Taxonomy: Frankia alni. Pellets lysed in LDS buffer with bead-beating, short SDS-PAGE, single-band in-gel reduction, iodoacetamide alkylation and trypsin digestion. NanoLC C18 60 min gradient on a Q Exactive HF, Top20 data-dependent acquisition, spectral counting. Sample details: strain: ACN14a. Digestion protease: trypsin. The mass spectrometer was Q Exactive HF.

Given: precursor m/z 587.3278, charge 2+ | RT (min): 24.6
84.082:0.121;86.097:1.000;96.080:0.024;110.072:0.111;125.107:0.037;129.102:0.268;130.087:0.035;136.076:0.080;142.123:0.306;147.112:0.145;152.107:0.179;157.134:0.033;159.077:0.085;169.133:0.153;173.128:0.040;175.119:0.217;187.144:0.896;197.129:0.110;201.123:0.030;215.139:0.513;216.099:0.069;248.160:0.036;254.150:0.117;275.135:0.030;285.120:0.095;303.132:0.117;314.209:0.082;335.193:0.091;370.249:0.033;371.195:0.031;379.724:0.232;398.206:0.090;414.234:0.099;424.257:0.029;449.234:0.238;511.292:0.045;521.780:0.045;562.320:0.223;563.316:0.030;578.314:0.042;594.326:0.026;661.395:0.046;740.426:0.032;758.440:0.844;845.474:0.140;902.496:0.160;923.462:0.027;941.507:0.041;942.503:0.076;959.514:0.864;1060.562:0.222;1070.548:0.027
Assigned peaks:
147.112  y1
248.160  y2
335.193  y3
449.234  y4
562.320  y5
661.395  y6
758.440  y7
379.724  y7++
845.474  y8
902.496  y9
959.514  y10
1060.562  y11
215.139  b2
129.102  y1-H2O
130.087  y1-NH3
740.426  y7-H2O
414.234  y8-H2O++
941.507  y10-H2O
521.780  y11-H2O++
197.129  b2-H2O
254.150  b3-H2O
398.206  b5-H2O
594.326  b7-H2O
187.144  a2
159.077  TG internal
216.099  TGG internal
285.120  NST-H2O internal
303.132  NST internal
424.257  PVLN internal
84.082  immonium K-NH3
86.097  immonium L/I
Interpretation: LTGGSPVLNSTK
Probability correct: 0.99
Modifications: none
Formula: C50H88N14O18
Monoisotopic mass: 1172.6401 Da
Mass error: +0.8 ppm
Bonds covered: 11 of 11
Taxon: Frankia alni
Measured neutral mass: 1172.641 Da